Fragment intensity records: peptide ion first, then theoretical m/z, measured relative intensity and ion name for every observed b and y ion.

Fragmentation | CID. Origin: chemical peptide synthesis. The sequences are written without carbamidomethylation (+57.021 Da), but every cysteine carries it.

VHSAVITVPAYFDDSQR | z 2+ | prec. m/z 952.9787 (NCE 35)
390.210: 1 (y3)
395.204: 2 (b4)
494.272: 8 (b5)
505.237: 4 (y4)
607.356: 10 (b6)
708.404: 8 (b7)
758.378: 2 (b14 2+)
767.332: 3 (y6)
807.472: 44 (b8)
865.923: 1 (b16 2+)
903.444: 3 (y16 2+)
904.525: 1 (b9)
930.395: 4 (y7)
975.562: 6 (b10)
1098.485: 100 (y9)
1138.625: 1 (b11)
1197.553: 13 (y10)
1298.601: 26 (y11)
1400.721: 2 (b13)
1411.685: 20 (y12)
1510.754: 4 (y13)
1515.748: 2 (b14)
1581.791: 4 (y14)
1668.823: 7 (y15)
1730.838: 1 (b16)

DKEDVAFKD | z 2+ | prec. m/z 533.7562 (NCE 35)
240.626: 1 (y4 2+)
244.129: 9 (b2)
262.140: 17 (y2)
347.674: 1 (y6 2+)
373.172: 11 (b3)
409.208: 16 (y3)
412.195: 2 (y7 2+)
467.237: 24 (b8 2+)
476.243: 100 (y8 2+)
480.245: 27 (y4)
488.199: 28 (b4)
579.314: 23 (y5)
587.267: 20 (b5)
658.304: 18 (b6)
694.341: 25 (y6)
805.373: 87 (b7)
823.383: 59 (y7)
933.468: 6 (b8)

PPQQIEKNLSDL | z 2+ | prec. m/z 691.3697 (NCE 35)
247.129: 4 (y2)
323.171: 5 (b3)
334.161: 3 (y3)
345.195: 1 (y6 2+)
411.229: 2 (b7 2+)
447.245: 4 (y4)
451.230: 12 (b4)
468.251: 8 (b8 2+)
524.793: 20 (b9 2+)
561.288: 7 (y5)
564.314: 29 (b5)
568.309: 15 (b10 2+)
594.317: 7 (y10 2+)
625.822: 100 (b11 2+)
642.843: 33 (y11 2+)
693.357: 5 (b6)
818.425: 10 (y7)
821.452: 30 (b7)
931.509: 7 (y8)
935.495: 7 (b8)
1048.579: 13 (b9)
1059.568: 3 (y9)
1135.611: 2 (b10)
1187.627: 1 (y10)
1284.679: 2 (y11)

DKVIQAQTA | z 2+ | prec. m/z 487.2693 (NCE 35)
191.103: 26 (y2)
244.129: 11 (b2)
319.161: 19 (y3)
328.192: 4 (b6 2+)
343.198: 10 (b3)
390.198: 43 (y4)
392.222: 5 (b7 2+)
429.756: 11 (y8 2+)
442.745: 80 (b8 2+)
456.282: 100 (b4)
518.257: 95 (y5)
584.340: 92 (b5)
631.341: 14 (y6)
655.377: 35 (b6)
730.409: 24 (y7)
783.436: 65 (b7)
884.484: 6 (b8)

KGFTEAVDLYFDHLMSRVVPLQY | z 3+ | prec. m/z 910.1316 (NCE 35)
310.140: 5 (y2)
520.277: 33 (y4)
619.345: 2 (y5)
671.869: 2 (y11 2+)
729.382: 5 (y12 2+)
762.362: 9 (b13 2+)
818.904: 5 (b14 2+)
848.415: 7 (b8)
884.448: 5 (y14 2+)
940.990: 5 (y15 2+)
961.499: 5 (b9)
1005.991: 5 (b17 2+)
1055.525: 16 (b18 2+)
1083.556: 2 (y18 2+)
1092.587: 14 (y9)
1105.059: 100 (b19 2+)
1153.586: 5 (b20 2+)
1205.671: 2 (y10)
1210.128: 23 (b21 2+)
1300.646: 9 (y22 2+)
1386.658: 5 (b12)

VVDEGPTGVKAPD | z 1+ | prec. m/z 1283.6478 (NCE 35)
430.230: 1 (y4)
698.336: 1 (b7)
755.357: 4 (b8)
784.420: 3 (y8)
841.441: 8 (y9)
854.425: 19 (b9)
970.484: 14 (y10)
982.520: 7 (b10)
1053.557: 100 (b11)
1085.511: 5 (y11)
1150.610: 3 (b12)

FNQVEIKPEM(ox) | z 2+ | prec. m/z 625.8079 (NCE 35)
262.119: 13 (b2)
390.177: 25 (b3)
392.149: 34 (y3)
489.246: 33 (b4)
495.252: 18 (y8 2+)
520.244: 80 (y4)
543.285: 2 (b9 2+)
552.274: 7 (y9 2+)
618.288: 7 (b5)
633.328: 23 (y5)
731.372: 38 (b6)
762.370: 100 (y6)
859.467: 13 (b7)
861.439: 58 (y7)
989.497: 18 (y8)
1085.563: 7 (b9)

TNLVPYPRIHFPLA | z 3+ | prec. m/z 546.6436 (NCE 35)
216.098: 17 (b2)
300.192: 5 (y3)
329.182: 15 (b3)
428.250: 10 (b4)
447.260: 4 (y4)
475.782: 3 (y8 2+)
525.303: 6 (b5)
527.806: 3 (b9 2+)
557.314: 1 (y9 2+)
596.335: 3 (b10 2+)
605.840: 89 (y10 2+)
655.374: 64 (y11 2+)
669.870: 5 (b11 2+)
711.916: 100 (y12 2+)
718.396: 11 (b12 2+)
768.938: 6 (y13 2+)
950.557: 2 (y8)

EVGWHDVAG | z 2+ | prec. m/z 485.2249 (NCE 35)
147.076: 31 (y2)
229.118: 17 (b2)
249.619: 56 (y5 2+)
286.140: 3 (b3)
342.659: 6 (y6 2+)
361.172: 6 (y4)
362.656: 3 (b6 2+)
371.169: 69 (y7 2+)
412.190: 8 (b7 2+)
420.704: 11 (y8 2+)
447.709: 100 (b8 2+)
472.219: 6 (b4)
498.231: 14 (y5)
609.278: 8 (b5)
684.310: 6 (y6)
741.331: 69 (y7)
823.373: 33 (b7)

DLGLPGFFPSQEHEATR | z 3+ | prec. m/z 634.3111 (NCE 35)
229.118: 3 (b2)
286.140: 11 (b3)
371.678: 1 (y6 2+)
399.224: 13 (b4)
751.855: 100 (y13 2+)
836.908: 9 (y15 2+)

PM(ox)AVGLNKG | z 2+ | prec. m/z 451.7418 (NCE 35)
204.134: 16 (y2)
244.645: 5 (y5 2+)
245.095: 57 (b2)
316.133: 34 (b3)
318.177: 18 (y3)
329.698: 2 (y7 2+)
403.215: 9 (y8 2+)
414.226: 16 (b8 2+)
415.201: 70 (b4)
431.261: 34 (y4)
472.222: 11 (b5)
488.283: 43 (y5)
585.307: 66 (b6)
587.351: 32 (y6)
658.388: 100 (y7)
699.349: 50 (b7)
805.424: 18 (y8)

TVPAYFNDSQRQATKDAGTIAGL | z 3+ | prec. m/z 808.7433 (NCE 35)
679.345: 27 (b6)
739.855: 8 (b13 2+)
946.520: 4 (y10)
947.458: 12 (b17 2+)
1017.557: 4 (y11)
1026.493: 19 (b19 2+)
1028.508: 8 (y19 2+)
1083.035: 50 (b20 2+)
1112.553: 100 (y21 2+)
1118.553: 27 (b21 2+)
1147.064: 15 (b22 2+)

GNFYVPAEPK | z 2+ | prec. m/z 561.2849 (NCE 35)
172.072: 6 (b2)
244.166: 13 (y2)
319.140: 23 (b3)
373.208: 2 (y3)
475.753: 32 (y8 2+)
482.203: 22 (b4)
532.774: 4 (y9 2+)
541.298: 100 (y5)
581.272: 45 (b5)
640.366: 53 (y6)
749.362: 3 (b7)
803.430: 48 (y7)
878.404: 11 (b8)
950.498: 16 (y8)
975.457: 1 (b9)

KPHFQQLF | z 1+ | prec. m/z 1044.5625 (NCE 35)
510.282: 3 (b4)
535.287: 2 (y4)
638.341: 6 (b5)
682.356: 5 (y5)
766.399: 8 (b6)
819.415: 100 (y6)
879.484: 32 (b7)
916.468: 14 (y7)